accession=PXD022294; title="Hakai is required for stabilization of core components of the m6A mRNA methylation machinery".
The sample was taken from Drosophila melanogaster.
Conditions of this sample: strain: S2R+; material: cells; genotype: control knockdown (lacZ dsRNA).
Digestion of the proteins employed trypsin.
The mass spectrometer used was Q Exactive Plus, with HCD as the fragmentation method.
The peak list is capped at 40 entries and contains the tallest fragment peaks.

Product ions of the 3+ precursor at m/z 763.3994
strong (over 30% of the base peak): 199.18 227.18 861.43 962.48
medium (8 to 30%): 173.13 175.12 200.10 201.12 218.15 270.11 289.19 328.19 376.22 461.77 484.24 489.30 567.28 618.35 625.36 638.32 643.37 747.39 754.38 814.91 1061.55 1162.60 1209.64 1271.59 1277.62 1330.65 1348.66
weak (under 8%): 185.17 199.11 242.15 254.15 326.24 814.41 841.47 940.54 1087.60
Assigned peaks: {"y2": 218.15, "y3": 289.19, "y4": 376.22, "y5": 489.30, "y6": 618.35, "y7": 747.39, "y8": 861.43, "y9": 962.48, "y10": 1061.55, "y11": 1162.60, "y12": 1277.62, "y13": 1348.66, "b2": 227.18, "b3": 326.24, "b6": 643.37, "b8": 841.47, "b9": 940.54, "y2-NH3": 201.12, "y13-H2O": 1330.65, "y16-H2O^2": 814.41, "y16-NH3^2": 814.91, "b6-H2O": 625.36, "b12-H2O": 1209.64, "a2": 199.18, "int TP": 199.11, "int LVD": 328.19, "int PTVAD": 484.24}
Possible sequences:
* LLVDTTPTVADTVTNEEISAAK: almost certain, 99%
Modifications: none
Theoretical neutral mass: 2287.1795 Da
Mass error: -1.4 ppm
Explained intensity: 79%
Cleavages seen: 16 of 21
From protein: Methionine--tRNA ligase, cytoplasmic (MetRS, A1ZBE9)
Position in protein: 209-230
Precursor neutral mass: 2287.176 Da
Stretches of unproven order: D4-T6, P7-T8, A21-K22